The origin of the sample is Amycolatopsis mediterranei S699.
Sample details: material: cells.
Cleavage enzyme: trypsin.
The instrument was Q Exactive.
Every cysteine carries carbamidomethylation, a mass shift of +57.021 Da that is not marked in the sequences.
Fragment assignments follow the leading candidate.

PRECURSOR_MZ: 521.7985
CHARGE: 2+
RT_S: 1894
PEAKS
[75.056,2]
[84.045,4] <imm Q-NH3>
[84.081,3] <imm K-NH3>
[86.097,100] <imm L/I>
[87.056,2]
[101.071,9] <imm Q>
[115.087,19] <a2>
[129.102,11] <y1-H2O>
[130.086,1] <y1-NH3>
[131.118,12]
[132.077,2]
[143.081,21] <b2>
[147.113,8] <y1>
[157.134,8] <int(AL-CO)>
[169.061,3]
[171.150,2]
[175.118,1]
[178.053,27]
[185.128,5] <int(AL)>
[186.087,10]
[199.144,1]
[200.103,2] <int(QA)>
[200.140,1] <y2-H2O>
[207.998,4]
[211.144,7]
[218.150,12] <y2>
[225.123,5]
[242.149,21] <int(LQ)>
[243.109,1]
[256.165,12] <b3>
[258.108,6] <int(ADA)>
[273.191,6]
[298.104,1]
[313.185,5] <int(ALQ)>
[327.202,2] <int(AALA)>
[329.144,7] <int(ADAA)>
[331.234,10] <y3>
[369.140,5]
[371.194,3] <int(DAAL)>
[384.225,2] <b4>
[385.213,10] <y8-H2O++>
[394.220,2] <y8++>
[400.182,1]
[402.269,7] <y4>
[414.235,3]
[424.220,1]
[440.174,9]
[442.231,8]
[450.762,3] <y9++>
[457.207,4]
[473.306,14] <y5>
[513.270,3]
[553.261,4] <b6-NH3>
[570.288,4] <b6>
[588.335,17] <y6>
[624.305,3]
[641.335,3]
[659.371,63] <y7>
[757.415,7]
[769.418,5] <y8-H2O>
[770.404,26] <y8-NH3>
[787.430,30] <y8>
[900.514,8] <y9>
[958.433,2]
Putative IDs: {"AALQADAALAK": "99%"}
Formula: C45H79N13O15 | Monoisotopic mass: 1041.5819 Da | Explained intensity: 78% | Taxon: Amycolatopsis mediterranei | Precursor neutral mass: 1041.582 Da | Order taken from the database: none